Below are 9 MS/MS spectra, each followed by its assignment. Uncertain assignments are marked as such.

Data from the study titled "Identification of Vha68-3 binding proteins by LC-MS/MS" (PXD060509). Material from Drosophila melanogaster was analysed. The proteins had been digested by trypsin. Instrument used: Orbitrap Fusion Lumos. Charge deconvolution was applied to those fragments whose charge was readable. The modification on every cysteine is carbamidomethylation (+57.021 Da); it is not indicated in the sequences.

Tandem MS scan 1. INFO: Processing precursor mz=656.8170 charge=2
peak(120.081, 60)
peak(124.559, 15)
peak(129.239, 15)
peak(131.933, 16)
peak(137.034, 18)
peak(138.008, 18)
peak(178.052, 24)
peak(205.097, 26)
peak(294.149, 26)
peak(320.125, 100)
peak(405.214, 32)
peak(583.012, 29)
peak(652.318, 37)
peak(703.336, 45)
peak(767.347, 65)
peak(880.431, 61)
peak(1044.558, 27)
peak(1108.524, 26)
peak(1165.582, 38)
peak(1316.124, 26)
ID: FGDIIDCVVM(+15.99)K (confidence 99%)
Share of listed intensity explained: 53%
Assignments:
ion	m/z
y2	294.149
y5	652.318
y6	767.347
y7	880.431
b2	205.097
b3	320.125
immonium F	120.081

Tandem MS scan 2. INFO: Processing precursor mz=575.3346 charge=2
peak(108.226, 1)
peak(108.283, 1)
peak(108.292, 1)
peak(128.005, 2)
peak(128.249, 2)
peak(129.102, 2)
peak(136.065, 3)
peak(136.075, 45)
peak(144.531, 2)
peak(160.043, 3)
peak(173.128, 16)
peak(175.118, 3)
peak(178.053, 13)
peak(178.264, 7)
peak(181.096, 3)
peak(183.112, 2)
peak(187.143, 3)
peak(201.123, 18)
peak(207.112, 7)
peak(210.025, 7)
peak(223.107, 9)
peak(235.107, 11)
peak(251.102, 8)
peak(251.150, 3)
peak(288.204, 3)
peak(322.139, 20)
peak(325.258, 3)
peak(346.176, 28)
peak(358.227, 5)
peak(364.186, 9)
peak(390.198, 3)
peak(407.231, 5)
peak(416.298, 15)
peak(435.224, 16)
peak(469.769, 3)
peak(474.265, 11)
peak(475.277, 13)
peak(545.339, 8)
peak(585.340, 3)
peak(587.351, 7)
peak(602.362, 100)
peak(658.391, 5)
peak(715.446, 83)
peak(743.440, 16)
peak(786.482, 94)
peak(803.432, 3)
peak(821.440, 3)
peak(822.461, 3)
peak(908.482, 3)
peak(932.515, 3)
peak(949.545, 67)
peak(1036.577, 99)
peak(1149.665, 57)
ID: ISYALGEIRK (confidence 99%)
Share of listed intensity explained: 86% | Protein: QKR58E-1 (qkr58E-1, O44435) | Protein positions: 201-210
Assignments:
ion	m/z
y3	416.298
y4	545.339
y5	602.362
y6	715.446
y6++	358.227
y7	786.482
y8	949.545
y8++	475.277
y9	1036.577
b2	201.123
b3	364.186
b4	435.224
y1-H2O	129.102
y5-NH3	585.340
y8-NH3	932.515
b2-H2O	183.112
b3-H2O	346.176
a2	173.128
a4	407.231
p	1149.665
int(YA-CO)	207.112
int(SY-CO)	223.107
int(YA)	235.107
int(SY)	251.102
int(SYA)	322.139
immonium Y	136.075

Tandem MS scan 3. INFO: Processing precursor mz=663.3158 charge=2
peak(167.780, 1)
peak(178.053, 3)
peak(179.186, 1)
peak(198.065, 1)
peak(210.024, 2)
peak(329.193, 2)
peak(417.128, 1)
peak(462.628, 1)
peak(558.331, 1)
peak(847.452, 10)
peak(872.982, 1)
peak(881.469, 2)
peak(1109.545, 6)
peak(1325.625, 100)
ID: SEFDTNFRPGR (confidence 90%)
Share of listed intensity explained: 89%
Assignments:
ion	m/z
y3	329.193
y7	847.452
y9	1109.545
p	1325.625

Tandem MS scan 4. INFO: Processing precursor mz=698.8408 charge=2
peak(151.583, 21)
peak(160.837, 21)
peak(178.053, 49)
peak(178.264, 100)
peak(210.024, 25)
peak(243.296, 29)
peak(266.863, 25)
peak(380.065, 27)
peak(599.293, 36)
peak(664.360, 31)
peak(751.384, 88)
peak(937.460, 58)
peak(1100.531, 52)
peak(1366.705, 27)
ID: AAGPYWSSLTTDK (confidence 90%)
Share of listed intensity explained: 45% | Protein: Cytosolic Prostaglandin E synthase (cPges, Q9VH95) | Protein positions: 87-99
Assignments:
ion	m/z
y6	664.360
y7	751.384
y8	937.460
y9	1100.531
y10++	599.293

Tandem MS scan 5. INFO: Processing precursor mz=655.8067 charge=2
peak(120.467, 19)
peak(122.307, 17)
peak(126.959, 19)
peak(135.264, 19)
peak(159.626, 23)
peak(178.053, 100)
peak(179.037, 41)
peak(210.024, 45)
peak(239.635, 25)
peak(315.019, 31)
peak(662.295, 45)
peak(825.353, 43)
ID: ESGIVYPADGM(+15.99)R (confidence 60%); alternatively none of these (confidence 40%)
Assignments:
ion	m/z
y6	662.295
y7	825.353

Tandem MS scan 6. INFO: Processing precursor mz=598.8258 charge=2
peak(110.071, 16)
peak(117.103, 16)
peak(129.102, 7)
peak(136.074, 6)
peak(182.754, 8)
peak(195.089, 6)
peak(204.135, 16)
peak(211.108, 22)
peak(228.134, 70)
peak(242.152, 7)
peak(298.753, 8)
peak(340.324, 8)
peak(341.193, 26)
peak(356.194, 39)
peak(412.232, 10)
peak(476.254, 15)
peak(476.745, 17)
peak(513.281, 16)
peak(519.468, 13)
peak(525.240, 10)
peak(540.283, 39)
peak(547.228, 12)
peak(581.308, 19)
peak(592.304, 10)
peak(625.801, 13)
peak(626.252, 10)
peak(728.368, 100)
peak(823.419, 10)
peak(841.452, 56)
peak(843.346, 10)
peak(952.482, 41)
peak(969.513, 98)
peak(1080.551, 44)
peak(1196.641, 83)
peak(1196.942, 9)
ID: VQQISQTAHGK (confidence 99%)
Share of listed intensity explained: 82% | Protein: Eukaryotic translation initiation factor 3 subunit A (eIF3a, Q9VN25) | Protein positions: 643-653
Assignments:
ion	m/z
y2	204.135
y3	341.193
y4	412.232
y5	513.281
y7	728.368
y8	841.452
y9	969.513
b2	228.134
b3	356.194
y1-H2O	129.102
y9-NH3	952.482
y9-H2O++	476.254
y9-NH3++	476.745
y10-NH3	1080.551
y10-H2O++	540.283
b2-NH3	211.108
p	1196.641
int(HG)	195.089
int(QI)	242.152
immonium H	110.071

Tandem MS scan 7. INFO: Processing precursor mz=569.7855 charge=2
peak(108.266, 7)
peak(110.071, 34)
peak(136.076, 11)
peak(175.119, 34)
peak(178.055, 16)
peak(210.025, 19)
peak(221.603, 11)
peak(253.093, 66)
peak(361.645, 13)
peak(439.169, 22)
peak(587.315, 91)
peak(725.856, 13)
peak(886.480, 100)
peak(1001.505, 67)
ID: HDWIPLSDR (confidence 99%)
Share of listed intensity explained: 82% | Protein: Sorting nexin (SH3PX1, Q9NCC3) | Protein positions: 456-464
Assignments:
ion	m/z
y1	175.119
y5	587.315
y7	886.480
y8	1001.505
b2	253.093
b3	439.169
immonium H	110.071

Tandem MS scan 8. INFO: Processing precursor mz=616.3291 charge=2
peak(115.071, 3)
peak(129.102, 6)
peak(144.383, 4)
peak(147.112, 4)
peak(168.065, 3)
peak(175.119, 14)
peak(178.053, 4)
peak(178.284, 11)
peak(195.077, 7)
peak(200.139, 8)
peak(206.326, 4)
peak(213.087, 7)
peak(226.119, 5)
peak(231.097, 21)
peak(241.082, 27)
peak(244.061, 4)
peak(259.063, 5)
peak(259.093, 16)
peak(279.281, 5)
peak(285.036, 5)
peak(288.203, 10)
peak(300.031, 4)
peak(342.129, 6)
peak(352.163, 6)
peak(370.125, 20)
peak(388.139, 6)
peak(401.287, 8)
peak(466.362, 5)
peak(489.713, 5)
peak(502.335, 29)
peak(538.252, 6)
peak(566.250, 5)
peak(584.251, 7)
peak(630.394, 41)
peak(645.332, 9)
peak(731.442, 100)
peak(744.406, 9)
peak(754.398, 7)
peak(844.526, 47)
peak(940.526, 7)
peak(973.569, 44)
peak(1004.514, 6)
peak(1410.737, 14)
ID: EEELTQTLLR (confidence 99%)
Share of listed intensity explained: 69%
Assignments:
ion	m/z
y1	175.119
y2	288.203
y3	401.287
y4	502.335
y5	630.394
y6	731.442
y7	844.526
y8	973.569
b2	259.093
b3	388.139
b2-H2O	241.082
b3-H2O	370.125
b5-H2O	584.251
a2	231.097

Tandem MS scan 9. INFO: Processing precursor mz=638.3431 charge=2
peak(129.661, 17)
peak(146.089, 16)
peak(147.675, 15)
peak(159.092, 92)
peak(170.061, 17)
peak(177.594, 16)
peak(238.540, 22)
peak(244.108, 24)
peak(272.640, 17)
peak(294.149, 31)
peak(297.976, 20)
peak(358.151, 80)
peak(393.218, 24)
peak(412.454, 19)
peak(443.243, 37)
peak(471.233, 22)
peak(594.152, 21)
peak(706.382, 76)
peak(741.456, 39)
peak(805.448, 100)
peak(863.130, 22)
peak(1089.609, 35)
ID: WGNIVDVVVM(+15.99)K (confidence 99%)
Share of listed intensity explained: 74%
Assignments:
ion	m/z
y2	294.149
y3	393.218
y6	706.382
y7	805.448
y10	1089.609
b2	244.108
b3	358.151
b4	471.233
y7-CH4SO	741.456
a4	443.243
immonium W	159.092